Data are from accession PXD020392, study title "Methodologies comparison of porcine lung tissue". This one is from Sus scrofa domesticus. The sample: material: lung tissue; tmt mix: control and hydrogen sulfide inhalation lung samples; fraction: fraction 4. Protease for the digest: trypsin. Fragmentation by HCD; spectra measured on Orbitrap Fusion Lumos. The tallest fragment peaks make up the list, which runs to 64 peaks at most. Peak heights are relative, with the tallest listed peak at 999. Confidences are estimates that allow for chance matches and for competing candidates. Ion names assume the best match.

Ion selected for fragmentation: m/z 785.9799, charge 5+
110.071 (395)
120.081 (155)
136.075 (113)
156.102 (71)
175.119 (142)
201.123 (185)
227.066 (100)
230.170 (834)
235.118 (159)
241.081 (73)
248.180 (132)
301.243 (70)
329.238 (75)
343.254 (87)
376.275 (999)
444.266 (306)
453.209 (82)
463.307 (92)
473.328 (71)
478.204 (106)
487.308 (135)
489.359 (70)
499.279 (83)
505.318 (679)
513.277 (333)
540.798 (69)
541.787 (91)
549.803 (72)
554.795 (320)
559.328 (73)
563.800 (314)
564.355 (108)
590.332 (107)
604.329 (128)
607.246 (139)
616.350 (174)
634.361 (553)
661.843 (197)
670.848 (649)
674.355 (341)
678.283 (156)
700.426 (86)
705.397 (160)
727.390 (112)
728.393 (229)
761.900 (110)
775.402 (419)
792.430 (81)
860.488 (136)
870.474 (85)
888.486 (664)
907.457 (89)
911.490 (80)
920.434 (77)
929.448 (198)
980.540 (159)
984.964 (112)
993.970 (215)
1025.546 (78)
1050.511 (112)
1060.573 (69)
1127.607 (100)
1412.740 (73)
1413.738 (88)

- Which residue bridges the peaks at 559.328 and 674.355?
  Gap: 115.027 | Match: aspartate (D) | Residue mass: 115.027

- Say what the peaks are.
  376.275 (y(1) +K[TMT6plex]) | 505.318 (y(2) +E) | 634.361 (y(3) +E) | 705.397 (y(4) +A) | 792.430 (y(5) +S) | 907.457 (y(6) +D) | 559.328 (b(3) +[TMT6plex]-SLE) | 674.355 (b(4) +D) | 775.402 (b(5) +T) | 888.486 (b(6) +L) | 1025.546 (b(7) +H) | 513.277 (b(7)^2+) | 563.800 (b(8)^2+ +T) | 670.848 (b(10)^2+ +VD) | 727.390 (b(11)^2+ +L) | 929.448 (b(15)^2+) | 993.970 (b(16)^2+ +E) | 1050.511 (b(17)^2+ +L) | 487.308 (y(2)-H2O) | 616.350 (y(3)-H2O) | 870.474 (b(6)-H2O) | 554.795 (b(8)-H2O^2+) | 604.329 (b(9)-H2O^2+) | 661.843 (b(10)-H2O^2+) | 761.900 (b(12)-H2O^2+) | 984.964 (b(16)-H2O^2+) | 860.488 (a(6)) | 201.123 (TV internal) | 235.118 (PH internal) | 453.209 (HTVD internal) | 478.204 (PHNE internal) | 607.246 (PHNEE internal) | 678.283 (PHNEEA internal) | 110.071 (Imm-H) | 230.170 (intact tag)

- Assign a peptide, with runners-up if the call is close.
  [TMT6plex]-SLEDTLHTVDLSSDDELPHNEEALEDSAEEK[TMT6plex]
Confidence: confident, 99%

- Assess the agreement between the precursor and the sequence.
  The computed m/z is 785.9801; the error is therefore -0.3 ppm.

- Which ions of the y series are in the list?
  y1, y2, y3, y4, y5 and y6.